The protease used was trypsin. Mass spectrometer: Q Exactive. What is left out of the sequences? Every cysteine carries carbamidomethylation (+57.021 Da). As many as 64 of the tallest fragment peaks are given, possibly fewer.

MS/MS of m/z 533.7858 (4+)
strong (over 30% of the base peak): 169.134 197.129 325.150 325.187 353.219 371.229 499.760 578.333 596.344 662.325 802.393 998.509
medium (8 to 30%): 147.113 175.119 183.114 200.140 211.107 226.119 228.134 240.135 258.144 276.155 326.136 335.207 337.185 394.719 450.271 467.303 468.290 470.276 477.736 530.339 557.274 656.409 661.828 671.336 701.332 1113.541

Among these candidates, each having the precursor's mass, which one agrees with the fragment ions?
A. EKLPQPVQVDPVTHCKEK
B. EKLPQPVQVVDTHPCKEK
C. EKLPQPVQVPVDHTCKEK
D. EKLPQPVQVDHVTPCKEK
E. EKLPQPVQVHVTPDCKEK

Candidate A.

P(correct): 99%
Assigned peaks:
147.113  y1
169.134  PV-CO internal
197.129  PV internal
200.140  VQ-CO internal
226.119  PQ internal
228.134  VQ internal
240.135  b2-H2O
258.144  b2
276.155  y2
325.187  QPV internal
353.219  b3-H2O
371.229  b3
450.271  b4-H2O
468.290  b4
499.760  y8^2
557.274  y9^2
578.333  b5-H2O
596.344  b5
661.828  y11-H2O^2
662.325  y11-NH3^2
701.332  y5
802.393  y6
998.509  y8
1113.541  y9